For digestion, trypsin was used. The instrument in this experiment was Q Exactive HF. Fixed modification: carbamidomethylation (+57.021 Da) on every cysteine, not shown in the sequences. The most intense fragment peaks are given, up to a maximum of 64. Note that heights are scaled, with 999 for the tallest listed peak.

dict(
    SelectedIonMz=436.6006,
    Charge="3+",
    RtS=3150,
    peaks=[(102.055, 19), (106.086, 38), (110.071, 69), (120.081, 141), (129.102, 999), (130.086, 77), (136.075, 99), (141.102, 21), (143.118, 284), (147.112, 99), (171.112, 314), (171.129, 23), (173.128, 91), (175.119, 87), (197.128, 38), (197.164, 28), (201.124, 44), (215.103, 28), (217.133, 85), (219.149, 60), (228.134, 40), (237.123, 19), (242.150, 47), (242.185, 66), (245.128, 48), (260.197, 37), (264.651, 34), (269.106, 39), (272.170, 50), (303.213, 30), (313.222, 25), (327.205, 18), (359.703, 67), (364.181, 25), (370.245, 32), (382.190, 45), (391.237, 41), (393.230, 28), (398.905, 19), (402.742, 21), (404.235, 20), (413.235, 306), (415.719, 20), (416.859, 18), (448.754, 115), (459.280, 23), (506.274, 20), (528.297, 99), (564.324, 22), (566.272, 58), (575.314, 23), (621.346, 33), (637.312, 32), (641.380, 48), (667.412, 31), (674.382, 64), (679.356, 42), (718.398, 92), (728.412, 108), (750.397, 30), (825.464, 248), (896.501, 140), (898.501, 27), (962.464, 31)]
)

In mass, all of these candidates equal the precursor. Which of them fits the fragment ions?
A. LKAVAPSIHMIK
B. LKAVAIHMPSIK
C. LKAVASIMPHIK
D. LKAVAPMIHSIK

It is A, LKAVAPSIHMIK. Tally of matched b and y ions: 15 for A, 9 for B, 8 for C and 9 for D.

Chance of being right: 0.99
Ions assigned: H immonium (110.071); y1-H2O (129.102); y1-NH3 (130.086); y1 (147.112); internal AVA (242.150); b2 (242.185); y2 (260.197); y4^2+ (264.651); b3 (313.222); internal KAVA (370.245); internal IHM (382.190); y3 (391.237); y11^3+ (398.905); y7-H2O^2+ (404.235); y7^2+ (413.235); y8^2+ (448.754); b9^2+ (459.280); y4 (528.297); internal PSIHM (566.272); y5 (641.380); b7 (667.412); internal PSIHMI (679.356); y6 (728.412); y7 (825.464); y8 (896.501)